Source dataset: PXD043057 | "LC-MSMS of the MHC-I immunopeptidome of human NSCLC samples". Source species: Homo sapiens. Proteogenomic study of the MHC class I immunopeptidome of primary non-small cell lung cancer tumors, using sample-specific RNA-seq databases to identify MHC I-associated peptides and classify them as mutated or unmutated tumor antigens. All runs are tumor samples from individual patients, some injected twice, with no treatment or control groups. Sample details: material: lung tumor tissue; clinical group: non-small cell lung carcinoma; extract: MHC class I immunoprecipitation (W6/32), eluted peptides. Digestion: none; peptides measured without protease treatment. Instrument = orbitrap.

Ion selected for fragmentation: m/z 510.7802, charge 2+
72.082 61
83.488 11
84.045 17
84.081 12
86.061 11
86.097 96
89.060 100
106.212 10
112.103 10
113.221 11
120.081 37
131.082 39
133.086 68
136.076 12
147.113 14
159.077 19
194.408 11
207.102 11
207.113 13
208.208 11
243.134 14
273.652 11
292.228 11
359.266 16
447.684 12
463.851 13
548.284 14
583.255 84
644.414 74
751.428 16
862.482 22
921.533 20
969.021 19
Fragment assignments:
147.113: y1 +K
359.266: y3 +LV
644.414: y5 +WV
862.482: y7 +SM
159.077: b2 +GT
131.082: a2
72.082: imm V
84.081: imm K-NH3
86.097: imm L/I
Match: GTSMWVLVK
Est. probability: 95%
Chemical formula: C47H77N11O12S
Calculated mass: 1019.5474 Da
Intensity explained: 39%
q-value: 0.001
From protein: GPI inositol-deacylase (PGAP1, Q75T13)
Measured neutral mass: 1019.546 Da
Stretches of unproven order: G1-T2, S3-M4, W5-V6, L7-V8